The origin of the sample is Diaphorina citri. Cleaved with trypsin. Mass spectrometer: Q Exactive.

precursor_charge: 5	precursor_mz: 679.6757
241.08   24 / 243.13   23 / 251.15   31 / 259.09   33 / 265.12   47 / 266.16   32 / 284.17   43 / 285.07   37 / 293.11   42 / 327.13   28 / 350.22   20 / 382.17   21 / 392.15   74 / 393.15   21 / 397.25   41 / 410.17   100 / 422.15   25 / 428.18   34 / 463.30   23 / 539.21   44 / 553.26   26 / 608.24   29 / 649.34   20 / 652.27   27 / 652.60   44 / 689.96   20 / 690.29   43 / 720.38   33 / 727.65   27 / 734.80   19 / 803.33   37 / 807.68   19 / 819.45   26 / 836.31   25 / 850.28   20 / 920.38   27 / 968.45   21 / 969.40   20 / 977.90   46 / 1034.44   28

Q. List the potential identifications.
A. (pyro)-QNTTESC(mmts)YEELIDYAHC(mmts)VDHC(mmts)VAHDIHK, probability 0.99

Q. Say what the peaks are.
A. internal EE-H2O (241.08), internal EL (243.13), internal IH (251.15), internal EE (259.09), internal YE-CO (265.12), y2-H2O (266.16), y2 (284.17), internal YE (293.11), b3 (327.13), y3 (397.25), b4-H2O (410.17), internal YEE (422.15), b4 (428.18), b5-H2O (539.21), y9^2+ (553.26), y5 (649.34), y16^3+ (652.27), y16^3+ isotope (652.60), y17^3+ (689.96), y17^3+ isotope (690.29), y6 (720.38), y18^3+ (727.65), y12^2+ (734.80), y13^2+ (803.33), y7 (819.45), y15^2+ (920.38), y8 (968.45), y16^2+ (977.90), y17^2+ (1034.44)

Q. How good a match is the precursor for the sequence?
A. The mass error is +2.8 ppm, as the calculated m/z is 679.6738.

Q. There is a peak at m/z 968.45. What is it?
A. The ion y8 gives the peak at m/z 968.45; it corresponds to the last 8 residues (CVAHDIHK), charge 1+.

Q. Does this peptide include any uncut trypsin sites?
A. No, none.

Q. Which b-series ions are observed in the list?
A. b3 and b4.